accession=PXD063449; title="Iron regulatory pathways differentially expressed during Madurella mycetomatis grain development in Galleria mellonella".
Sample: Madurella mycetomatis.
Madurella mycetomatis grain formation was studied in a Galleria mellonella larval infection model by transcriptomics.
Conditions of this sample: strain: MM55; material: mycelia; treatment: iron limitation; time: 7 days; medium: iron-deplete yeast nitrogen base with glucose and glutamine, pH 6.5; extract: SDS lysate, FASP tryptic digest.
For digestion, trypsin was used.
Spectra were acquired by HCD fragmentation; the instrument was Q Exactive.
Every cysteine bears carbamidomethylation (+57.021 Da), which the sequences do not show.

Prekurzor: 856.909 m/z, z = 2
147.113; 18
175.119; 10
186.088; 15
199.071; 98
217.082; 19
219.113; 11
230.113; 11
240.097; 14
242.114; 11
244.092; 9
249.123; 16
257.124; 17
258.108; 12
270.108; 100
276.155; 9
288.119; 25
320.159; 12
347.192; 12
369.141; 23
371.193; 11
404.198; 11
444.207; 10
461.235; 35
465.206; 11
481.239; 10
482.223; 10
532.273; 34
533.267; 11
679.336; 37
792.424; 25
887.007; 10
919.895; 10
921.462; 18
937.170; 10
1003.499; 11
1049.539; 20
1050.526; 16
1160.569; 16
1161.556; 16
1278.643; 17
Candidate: DTAFTQQELFANAEK
Assignment confidence: confident, 99%
Mods: none
Formula: C75H113N19O27
Theoretical neutral mass: 1711.8053 Da
Matched intensity: 73%
Cleavages seen: 11 of 14
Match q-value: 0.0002
Neutral mass: 1711.803 Da
Cleavage: one end was not made by the enzyme
Order not fixed by the main ion series: D1-T2, T5-Q7
Fragment assignments:
147.113; 18 (y1)
175.119; 10 (n/a)
186.088; 15 (AN internal)
199.071; 98 (b2-H2O)
217.082; 19 (b2)
219.113; 11 (AF internal)
230.113; 11 (TQ internal)
240.097; 14 (QE-H2O internal)
242.114; 11 (n/a)
244.092; 9 (n/a)
249.123; 16 (FT internal)
257.124; 17 (QQ internal)
258.108; 12 (QE internal)
270.108; 100 (b3-H2O)
276.155; 9 (y2)
288.119; 25 (b3)
320.159; 12 (TAF internal)
347.192; 12 (y3)
369.141; 23 (n/a)
371.193; 11 (QEL internal)
404.198; 11 (n/a)
444.207; 10 (y4-NH3)
461.235; 35 (y4)
465.206; 11 (n/a)
481.239; 10 (n/a)
482.223; 10 (n/a)
532.273; 34 (y5)
533.267; 11 (n/a)
679.336; 37 (y6)
792.424; 25 (y7)
887.007; 10 (n/a)
919.895; 10 (n/a)
921.462; 18 (y8)
937.170; 10 (n/a)
1003.499; 11 (n/a)
1049.539; 20 (n/a)
1050.526; 16 (n/a)
1160.569; 16 (n/a)
1161.556; 16 (n/a)
1278.643; 17 (y11)